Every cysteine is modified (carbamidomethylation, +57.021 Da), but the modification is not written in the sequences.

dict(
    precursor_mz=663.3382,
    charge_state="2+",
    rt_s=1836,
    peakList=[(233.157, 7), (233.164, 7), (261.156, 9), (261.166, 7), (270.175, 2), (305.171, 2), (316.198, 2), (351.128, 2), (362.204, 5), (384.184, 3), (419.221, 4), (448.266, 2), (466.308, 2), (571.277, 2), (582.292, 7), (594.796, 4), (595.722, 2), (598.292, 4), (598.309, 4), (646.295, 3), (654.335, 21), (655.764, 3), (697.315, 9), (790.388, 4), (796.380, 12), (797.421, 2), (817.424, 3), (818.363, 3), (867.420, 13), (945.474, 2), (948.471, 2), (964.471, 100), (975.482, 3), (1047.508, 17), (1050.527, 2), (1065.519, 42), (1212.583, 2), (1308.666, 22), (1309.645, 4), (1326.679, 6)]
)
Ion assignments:
ion	m/z
y4	419.221
y5	582.292
y6	697.315
y7	796.380
y8	867.420
y9	964.471
y10	1065.519
y11	1212.583
b2	261.156
b3	362.204
y10-H2O	1047.508
y11-NH3(2+)	598.292
a2	233.164
precursor-H2O(2+)	654.335
Possible peptides:
- LFTPAVDYNTGK (0.99)
Formula: C61H92N14O19
Calculated mass: 1324.6663 Da
Error: -3.4 ppm
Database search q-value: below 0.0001
From protein: TonB-dependent receptor (CCNA_03248, A0A0H3CB68)
Protein positions: 617-628
Measured neutral mass: 1324.662 Da
Order not fixed by the main ion series: N9-K12

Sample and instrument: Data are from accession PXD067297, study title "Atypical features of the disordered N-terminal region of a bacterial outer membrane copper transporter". Sampled organism(s): Caulobacter vibrioides NA1000. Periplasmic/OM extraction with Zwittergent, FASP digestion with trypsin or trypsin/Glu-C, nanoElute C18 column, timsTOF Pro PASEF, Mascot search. Conditions of this sample: strain: NA1000; medium: PYE. Proteolysis was carried out with trypsin. The instrument in this experiment was timsTOF Pro.